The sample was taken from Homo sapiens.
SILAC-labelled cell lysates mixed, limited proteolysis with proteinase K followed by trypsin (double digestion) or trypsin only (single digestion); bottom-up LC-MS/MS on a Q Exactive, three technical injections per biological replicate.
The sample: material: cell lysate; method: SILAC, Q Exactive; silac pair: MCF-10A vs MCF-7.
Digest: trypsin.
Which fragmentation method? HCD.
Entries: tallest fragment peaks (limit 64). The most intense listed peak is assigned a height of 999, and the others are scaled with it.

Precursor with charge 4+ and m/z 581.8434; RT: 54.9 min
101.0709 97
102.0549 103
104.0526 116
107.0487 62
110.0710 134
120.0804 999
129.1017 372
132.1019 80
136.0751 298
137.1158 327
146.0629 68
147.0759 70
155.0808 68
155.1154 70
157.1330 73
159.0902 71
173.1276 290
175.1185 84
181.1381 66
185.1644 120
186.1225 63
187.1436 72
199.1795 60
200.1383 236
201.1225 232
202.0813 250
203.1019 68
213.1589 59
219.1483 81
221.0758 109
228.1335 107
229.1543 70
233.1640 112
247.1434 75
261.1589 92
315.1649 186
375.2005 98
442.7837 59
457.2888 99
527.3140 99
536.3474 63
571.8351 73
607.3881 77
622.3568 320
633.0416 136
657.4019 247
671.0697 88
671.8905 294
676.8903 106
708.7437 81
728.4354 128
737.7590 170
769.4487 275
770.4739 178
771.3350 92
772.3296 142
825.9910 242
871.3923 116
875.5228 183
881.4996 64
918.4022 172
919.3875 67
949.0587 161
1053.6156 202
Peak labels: 120.08 [imm. F], 129.10 [y1-H2O], 159.09 [imm. W], 173.13 [a2], 185.16 [int VI-CO], 186.12 [y2-H2O], 200.14 [int NI-CO], 201.12 [b2], 202.08 [int SN], 213.16 [int VI], 219.15 [int FV-CO], 228.13 [int NI], 233.16 [int IF-CO], 247.14 [int FV], 261.16 [int IF], 315.16 [b3], 375.20 [int NIF], 457.29 [y4], 527.31 [y9++], 633.04 [y17+++], 657.40 [y6], 676.89 [y12++], 708.74 [y19+++], 737.76 [y20+++], 769.45 [y14++], 825.99 [y15++], 875.52 [y16++], 949.06 [y17++], 1053.62 [y9]
Match: LSNIFVIGKGNKPWISLPRGK, 0.99
Modifications: none | Chemical formula: C109H178N30O26 | Error: -3.6 ppm | Matched intensity: 57% | Measured neutral mass: 2323.344 Da | Order taken from the database: G8-K9, G10-K12, P13-I15, S16-L17, P18-K21